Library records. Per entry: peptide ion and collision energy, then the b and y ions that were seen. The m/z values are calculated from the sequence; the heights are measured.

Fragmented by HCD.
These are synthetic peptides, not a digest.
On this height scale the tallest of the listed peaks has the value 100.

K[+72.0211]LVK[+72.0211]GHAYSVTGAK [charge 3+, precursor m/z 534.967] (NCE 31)
138.089 1 y3(2+)
147.113 37 y1
218.150 11 y2
275.171 12 y3
314.207 23 b2
376.219 16 y4
398.714 1 y8(2+)
404.240 14 b6(2+)
413.276 11 b3
439.758 6 b7(2+)
467.243 11 y9(2+)
495.754 13 y10(2+)
562.320 10 y6
564.806 3 b9(2+)
595.812 47 y11(2+)
613.392 2 b4
645.346 100 y12(2+)
670.413 1 b5
693.375 1 b12(2+)
701.888 26 y13(2+)
725.383 17 y7
796.420 18 y8
933.479 5 y9
990.500 20 y10
1128.605 1 b9
1190.616 3 y11
1385.742 1 b12

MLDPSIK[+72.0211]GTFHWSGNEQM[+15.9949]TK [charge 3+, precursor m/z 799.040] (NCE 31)
147.113 39 y1
198.102 2 y3(2+)
245.132 55 b2
248.160 16 y2
360.159 100 b3
395.196 43 y3
412.184 6 y7(2+)
429.225 18 b7(2+)
523.254 3 y4
617.269 27 y10(2+)
652.297 11 y5
657.328 10 b6
743.363 2 b12(2+)
766.340 4 y6
769.838 22 y13(2+)
786.879 5 b13(2+)
823.361 17 y7
869.896 32 y14(2+)
872.412 7 b15(2+)
910.393 24 y8
926.438 17 y15(2+)
936.933 8 b16(2+)
969.954 11 y16(2+)
1018.481 70 y17(2+)
1075.994 47 y18(2+)
1096.473 27 y9
1233.532 24 y10
1380.600 10 y11
1538.669 5 y13
1629.773 1 b14

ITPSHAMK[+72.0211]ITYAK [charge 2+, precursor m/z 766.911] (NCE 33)
147.113 26 y1
215.139 21 b2
218.150 30 y2
381.213 18 y3
469.742 7 b8(2+)
482.261 23 y4
536.283 3 b5
567.802 58 y9(2+)
576.808 2 b10(2+)
595.345 11 y5
607.320 8 b6
611.318 21 y10(2+)
659.845 100 y11(2+)
710.369 23 y12(2+)
738.360 3 b7
795.461 17 y6
926.502 35 y7
938.476 19 b8
997.539 56 y8
1051.560 5 b9
1134.598 23 y9
1152.608 2 b10
1221.630 13 y10
1318.682 31 y11